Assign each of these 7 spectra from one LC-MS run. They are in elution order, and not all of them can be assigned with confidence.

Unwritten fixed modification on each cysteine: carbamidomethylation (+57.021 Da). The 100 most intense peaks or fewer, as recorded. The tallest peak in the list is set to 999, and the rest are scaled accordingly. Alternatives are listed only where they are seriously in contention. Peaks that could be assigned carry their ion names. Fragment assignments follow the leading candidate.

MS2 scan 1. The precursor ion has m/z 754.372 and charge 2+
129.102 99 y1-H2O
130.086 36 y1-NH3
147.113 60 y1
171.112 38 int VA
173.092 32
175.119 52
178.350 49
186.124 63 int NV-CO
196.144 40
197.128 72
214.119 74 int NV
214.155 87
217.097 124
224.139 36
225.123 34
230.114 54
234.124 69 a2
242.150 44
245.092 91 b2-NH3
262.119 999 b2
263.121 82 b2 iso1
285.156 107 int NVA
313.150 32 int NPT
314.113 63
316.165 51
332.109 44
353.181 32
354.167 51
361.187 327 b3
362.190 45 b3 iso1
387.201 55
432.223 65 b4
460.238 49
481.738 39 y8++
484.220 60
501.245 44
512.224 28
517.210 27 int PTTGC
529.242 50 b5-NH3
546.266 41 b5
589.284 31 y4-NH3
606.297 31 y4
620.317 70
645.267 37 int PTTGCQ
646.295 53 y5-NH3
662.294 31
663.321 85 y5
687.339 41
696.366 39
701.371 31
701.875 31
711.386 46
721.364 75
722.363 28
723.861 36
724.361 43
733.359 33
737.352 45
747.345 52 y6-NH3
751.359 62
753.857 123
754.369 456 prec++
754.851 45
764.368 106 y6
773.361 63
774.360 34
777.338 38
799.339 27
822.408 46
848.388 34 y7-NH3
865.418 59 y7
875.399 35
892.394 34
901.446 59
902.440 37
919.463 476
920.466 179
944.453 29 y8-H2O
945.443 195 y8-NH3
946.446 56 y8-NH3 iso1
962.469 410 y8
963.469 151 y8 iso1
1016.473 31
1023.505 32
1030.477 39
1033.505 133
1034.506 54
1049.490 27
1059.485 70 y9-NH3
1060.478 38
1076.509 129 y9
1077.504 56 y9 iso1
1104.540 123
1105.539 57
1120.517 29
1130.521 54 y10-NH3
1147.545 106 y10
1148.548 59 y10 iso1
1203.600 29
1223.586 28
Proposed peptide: FNVANPTTGCQK[Carbamyl]K
Est. probability: 90%
Bonds covered: 9 of 12

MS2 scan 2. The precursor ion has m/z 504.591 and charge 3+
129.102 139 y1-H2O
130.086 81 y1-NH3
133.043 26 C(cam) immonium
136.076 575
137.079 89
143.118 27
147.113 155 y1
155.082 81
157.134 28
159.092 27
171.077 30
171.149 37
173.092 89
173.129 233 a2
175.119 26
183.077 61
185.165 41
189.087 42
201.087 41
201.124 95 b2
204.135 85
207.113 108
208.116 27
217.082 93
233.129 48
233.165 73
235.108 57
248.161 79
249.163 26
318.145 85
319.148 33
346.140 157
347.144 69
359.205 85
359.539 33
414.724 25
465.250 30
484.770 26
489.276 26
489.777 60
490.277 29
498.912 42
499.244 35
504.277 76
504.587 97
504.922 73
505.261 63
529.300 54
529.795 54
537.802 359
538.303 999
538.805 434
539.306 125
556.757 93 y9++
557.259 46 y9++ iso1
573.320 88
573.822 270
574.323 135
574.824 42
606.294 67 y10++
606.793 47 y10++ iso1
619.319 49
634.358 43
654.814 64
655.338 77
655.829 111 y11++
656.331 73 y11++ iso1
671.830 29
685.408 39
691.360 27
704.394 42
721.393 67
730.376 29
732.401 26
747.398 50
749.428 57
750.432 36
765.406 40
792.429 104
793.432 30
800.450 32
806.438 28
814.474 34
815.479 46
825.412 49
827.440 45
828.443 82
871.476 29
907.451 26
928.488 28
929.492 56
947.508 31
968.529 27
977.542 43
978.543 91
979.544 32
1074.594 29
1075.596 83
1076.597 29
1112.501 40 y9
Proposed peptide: SLVVCQDKFEASK picked at isotope +1
Est. probability: 70%
Also possible: something else (30%)

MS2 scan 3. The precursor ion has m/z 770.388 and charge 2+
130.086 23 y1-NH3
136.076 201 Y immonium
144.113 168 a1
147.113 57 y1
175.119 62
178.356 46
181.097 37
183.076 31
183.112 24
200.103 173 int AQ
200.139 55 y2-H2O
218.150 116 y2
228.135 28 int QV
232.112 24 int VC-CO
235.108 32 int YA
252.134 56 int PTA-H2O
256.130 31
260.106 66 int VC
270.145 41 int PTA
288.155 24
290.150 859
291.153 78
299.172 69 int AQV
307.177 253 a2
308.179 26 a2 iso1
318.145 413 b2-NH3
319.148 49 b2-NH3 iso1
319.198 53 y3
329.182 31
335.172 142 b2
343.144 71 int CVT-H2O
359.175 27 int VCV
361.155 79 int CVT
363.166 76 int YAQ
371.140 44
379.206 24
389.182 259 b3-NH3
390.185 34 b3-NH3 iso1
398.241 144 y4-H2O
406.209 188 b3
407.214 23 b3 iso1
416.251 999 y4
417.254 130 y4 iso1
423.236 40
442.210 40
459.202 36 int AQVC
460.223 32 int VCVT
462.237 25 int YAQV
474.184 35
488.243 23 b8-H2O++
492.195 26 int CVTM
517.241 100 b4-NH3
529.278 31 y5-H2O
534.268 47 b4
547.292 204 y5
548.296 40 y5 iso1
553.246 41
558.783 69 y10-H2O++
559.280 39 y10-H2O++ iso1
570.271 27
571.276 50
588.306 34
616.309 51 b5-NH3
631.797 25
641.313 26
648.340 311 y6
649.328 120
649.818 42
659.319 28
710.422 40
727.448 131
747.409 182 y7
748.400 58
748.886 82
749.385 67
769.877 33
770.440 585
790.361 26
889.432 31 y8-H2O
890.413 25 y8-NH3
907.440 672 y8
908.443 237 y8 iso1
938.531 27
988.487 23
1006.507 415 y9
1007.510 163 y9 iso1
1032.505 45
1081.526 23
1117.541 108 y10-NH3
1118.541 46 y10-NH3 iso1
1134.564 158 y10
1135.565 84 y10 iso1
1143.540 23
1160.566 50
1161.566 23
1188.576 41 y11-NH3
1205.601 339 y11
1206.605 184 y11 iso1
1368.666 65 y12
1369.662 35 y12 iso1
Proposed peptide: K[Carbamyl]YAQVCVTMPTAK
Est. probability: 85%
Also possible: something else (15%)
Bonds covered: 12 of 12

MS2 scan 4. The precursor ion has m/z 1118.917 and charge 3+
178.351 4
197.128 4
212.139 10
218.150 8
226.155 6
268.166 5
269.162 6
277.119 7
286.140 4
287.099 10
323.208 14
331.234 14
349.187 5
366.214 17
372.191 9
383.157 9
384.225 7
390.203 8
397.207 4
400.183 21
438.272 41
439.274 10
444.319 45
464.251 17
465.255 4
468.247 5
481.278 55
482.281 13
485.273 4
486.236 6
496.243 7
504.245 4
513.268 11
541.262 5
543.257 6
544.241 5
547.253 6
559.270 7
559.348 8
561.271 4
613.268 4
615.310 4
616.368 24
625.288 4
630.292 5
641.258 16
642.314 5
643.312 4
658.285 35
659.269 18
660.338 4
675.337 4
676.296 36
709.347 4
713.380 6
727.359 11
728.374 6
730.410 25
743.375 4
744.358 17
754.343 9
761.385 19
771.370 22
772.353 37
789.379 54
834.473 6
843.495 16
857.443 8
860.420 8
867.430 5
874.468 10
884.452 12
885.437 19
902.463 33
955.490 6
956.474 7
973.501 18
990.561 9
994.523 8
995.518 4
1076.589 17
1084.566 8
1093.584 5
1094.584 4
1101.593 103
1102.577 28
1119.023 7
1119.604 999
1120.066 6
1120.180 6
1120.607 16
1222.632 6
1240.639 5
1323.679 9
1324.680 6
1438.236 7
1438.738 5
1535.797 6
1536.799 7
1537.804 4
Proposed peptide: no peptide assigned

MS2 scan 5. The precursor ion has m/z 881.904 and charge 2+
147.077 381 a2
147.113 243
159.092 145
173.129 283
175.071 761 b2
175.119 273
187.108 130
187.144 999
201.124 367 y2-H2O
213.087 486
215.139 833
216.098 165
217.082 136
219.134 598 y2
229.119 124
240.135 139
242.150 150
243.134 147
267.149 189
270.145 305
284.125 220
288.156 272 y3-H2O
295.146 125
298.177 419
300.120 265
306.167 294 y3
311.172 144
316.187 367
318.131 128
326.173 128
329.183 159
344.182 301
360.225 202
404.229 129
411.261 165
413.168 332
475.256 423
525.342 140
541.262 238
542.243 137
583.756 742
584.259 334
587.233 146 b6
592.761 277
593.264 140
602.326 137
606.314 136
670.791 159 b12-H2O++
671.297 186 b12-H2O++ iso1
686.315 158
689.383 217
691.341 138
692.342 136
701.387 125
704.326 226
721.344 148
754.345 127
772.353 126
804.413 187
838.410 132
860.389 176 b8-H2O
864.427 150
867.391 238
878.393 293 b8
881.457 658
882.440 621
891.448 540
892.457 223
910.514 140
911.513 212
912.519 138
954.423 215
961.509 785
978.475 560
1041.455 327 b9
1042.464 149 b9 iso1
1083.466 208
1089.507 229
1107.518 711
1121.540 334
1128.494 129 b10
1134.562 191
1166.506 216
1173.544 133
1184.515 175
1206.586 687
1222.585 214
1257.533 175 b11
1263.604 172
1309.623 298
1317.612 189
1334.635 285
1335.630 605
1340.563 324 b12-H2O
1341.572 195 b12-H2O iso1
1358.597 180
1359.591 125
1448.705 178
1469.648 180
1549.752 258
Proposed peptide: SSPDAEKYYSETVSSL
Est. probability: 99%
Bonds covered: 8 of 15 | Termini: one end was not made by the enzyme

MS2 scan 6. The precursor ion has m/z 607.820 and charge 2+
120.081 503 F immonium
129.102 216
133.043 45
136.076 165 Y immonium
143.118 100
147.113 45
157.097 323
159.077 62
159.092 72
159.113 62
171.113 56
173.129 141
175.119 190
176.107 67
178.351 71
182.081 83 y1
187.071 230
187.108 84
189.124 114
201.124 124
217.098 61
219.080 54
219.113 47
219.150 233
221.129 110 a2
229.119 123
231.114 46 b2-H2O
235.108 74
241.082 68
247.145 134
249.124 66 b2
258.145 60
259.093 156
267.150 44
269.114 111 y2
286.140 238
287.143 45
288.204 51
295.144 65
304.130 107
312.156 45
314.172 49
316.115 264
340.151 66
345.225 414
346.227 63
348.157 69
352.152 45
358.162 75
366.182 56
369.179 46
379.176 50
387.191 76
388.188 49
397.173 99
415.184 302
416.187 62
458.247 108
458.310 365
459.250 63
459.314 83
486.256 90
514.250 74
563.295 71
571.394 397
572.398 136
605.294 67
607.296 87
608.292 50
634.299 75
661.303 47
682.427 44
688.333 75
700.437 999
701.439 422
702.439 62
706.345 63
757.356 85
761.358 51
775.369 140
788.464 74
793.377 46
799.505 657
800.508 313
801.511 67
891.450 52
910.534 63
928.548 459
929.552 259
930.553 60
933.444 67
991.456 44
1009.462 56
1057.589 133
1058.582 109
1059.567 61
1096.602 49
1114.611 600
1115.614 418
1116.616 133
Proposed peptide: FTEIDKLVSY
Est. probability: 25%
Also possible: something else (75%)

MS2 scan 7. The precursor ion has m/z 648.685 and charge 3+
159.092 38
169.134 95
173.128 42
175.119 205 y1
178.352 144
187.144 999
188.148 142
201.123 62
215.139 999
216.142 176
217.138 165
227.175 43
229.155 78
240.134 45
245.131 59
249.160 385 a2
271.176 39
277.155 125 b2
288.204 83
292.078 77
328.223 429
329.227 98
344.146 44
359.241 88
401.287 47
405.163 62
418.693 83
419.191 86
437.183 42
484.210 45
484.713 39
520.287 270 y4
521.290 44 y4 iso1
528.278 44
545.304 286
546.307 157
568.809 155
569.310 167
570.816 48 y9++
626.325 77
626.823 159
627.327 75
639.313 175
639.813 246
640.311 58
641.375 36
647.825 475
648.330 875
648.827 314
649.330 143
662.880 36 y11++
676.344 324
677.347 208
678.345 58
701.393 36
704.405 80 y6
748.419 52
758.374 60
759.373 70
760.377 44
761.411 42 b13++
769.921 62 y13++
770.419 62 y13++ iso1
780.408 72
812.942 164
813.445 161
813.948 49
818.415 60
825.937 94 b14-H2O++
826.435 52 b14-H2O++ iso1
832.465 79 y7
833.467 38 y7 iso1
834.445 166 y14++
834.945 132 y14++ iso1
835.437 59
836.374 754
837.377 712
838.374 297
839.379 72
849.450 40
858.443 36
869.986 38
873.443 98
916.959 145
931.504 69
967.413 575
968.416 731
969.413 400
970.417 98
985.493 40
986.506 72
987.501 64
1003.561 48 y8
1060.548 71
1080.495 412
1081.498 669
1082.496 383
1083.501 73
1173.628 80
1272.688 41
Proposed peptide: YLEDVIAHK[Carbamyl]QAIPFTR
Est. probability: 40%
Also possible: something else (60%)

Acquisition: The sample originates from Arabidopsis thaliana. Conditions of this sample: material: whole seedlings; time: 11 days old. Proteins were subjected to digestion with trypsin. Note that the data were acquired on Orbitrap Fusion Lumos with HCD fragmentation.